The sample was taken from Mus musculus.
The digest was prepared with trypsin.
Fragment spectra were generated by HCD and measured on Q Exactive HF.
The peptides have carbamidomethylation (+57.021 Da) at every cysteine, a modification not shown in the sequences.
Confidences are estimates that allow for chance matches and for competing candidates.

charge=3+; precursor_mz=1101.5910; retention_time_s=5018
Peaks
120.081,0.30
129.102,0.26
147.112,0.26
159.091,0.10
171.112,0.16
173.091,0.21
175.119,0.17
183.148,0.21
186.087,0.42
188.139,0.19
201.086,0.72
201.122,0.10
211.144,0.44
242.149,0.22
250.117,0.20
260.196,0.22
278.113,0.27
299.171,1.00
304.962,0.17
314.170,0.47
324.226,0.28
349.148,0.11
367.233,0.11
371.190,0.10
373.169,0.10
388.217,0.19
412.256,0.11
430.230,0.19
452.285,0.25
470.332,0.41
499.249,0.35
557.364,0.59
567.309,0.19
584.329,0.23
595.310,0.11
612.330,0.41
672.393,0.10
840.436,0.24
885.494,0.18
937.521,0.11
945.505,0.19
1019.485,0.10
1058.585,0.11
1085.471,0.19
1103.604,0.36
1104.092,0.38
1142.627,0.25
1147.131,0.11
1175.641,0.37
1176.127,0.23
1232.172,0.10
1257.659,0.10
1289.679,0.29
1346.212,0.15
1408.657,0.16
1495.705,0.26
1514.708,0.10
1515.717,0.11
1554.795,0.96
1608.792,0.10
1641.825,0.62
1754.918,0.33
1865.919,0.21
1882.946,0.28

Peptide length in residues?
31 amino acid residues.

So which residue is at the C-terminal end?
Lysine, i.e. K.

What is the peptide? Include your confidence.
{"AELGQLIDLGSPLIQLSPEADKENVDSPLLK": "99%"}

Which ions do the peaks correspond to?
LGQ internal 299.171 | y14 1554.795 | b2 201.086 | y15 1641.825 | y5 557.364 | b3 314.170 | PL internal 211.144 | GQ internal 186.087 | b6 612.330 | y4 470.332 | y22^2 1175.641 | y20^2 1103.604 | b5 499.249 | y16 1754.918 | y24^2 1289.679 | PLI internal 324.226 | y17 1882.946 | y1 147.112 | y1-H2O 129.102 | y10 1142.627 | PLIQ internal 452.285 | b8 840.436 | QL internal 242.149 | y2 260.196 | y17-NH3 1865.919 | a2 173.091 | PL-CO internal 183.148 | y8 885.494 | LG internal 171.112 | y25^2 1346.212 | LGQL internal 412.256 | b6-NH3 595.310 | y21^2 1147.131 | y11 1257.659 | b4 371.190 | y23^2 1232.172 | y6 672.393 | LS internal 201.122 | DKE internal 373.169

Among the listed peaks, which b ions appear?
b2, b3, b4, b5, b6 and b8.

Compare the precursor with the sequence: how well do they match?
Using the theoretical m/z of 1101.5958, one obtains an error of -4.4 ppm.

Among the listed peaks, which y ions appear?
y1, y2, y4, y5, y6, y8, y10, y11, y14, y15, y16, y17, y20, y21, y22, y23, y24 and y25.